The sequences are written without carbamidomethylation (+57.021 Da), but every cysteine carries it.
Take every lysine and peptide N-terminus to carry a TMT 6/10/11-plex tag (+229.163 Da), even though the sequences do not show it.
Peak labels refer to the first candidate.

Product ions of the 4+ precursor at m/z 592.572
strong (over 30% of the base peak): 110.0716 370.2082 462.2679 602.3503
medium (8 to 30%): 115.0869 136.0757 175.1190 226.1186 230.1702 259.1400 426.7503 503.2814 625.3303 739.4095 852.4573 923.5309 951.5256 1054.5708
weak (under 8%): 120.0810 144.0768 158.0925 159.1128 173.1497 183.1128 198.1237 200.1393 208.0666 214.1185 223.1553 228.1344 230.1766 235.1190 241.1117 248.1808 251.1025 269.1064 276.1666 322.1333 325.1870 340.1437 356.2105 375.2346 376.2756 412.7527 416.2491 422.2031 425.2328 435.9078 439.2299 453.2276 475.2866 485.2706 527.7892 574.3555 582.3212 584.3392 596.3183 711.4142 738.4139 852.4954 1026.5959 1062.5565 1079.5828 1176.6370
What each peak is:
y1 +R 175.12
y2 +T 276.17
y3 +V 375.23
y4 +S 462.27
y5 +Y 625.33
y6 +I 738.41
y7 +N 852.46
y8 +V 951.53
y9 +Q 1079.58
y10 +P 1176.64
b1 +W 416.25
b2 +S 503.28
b3 +V 602.35
b4 +H 739.41
b4²⁺ 370.21
b5 +I 852.50
b5²⁺ 426.75
b6 +A 923.53
b7 +M 1054.57
b7²⁺ 527.79
b8²⁺ +H 596.32
y1-NH3 158.09
y2-NH3 259.14
y9-NH3 1062.56
b2-H2O 485.27
b3-H2O 584.34
a2 475.29
a3 574.36
a4 711.41
internal-PQ-CO 198.12
internal-QV-CO 200.14
internal-VN 214.12
internal-PQ 226.12
internal-QV 228.13
internal-HP 235.12
internal-MH-CO 241.11
internal-YS 251.10
internal-MH 269.11
internal-PQV 325.19
internal-AMH 340.14
internal-PQVN 439.23
internal-HIAM 453.23
imm(H) 110.07
imm(Y) 136.08
cleaved tag 230.17
Leading candidate: WSVHIAMHPQVNIYSVTR (confidence 99%)
Mods: only the fixed ones
Formula: C105[13C]4H168N29[15N]O27S
Theoretical neutral mass: 2366.2520 Da
Matched intensity: 88%
Backbone bonds with an ion: 17 of 17
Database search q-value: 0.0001
Species: Homo sapiens
Precursor neutral mass: 2366.259 Da

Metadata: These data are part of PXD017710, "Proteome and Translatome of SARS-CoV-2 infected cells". The sample under study is from Homo sapiens. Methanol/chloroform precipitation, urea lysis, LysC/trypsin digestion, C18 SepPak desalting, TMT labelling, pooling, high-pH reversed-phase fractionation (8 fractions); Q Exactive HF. The sample: run type: fraction series; material: cells; fraction: 8. The peptides result from digestion with trypsin. Fragmentation by HCD; spectra measured on Q Exactive HF.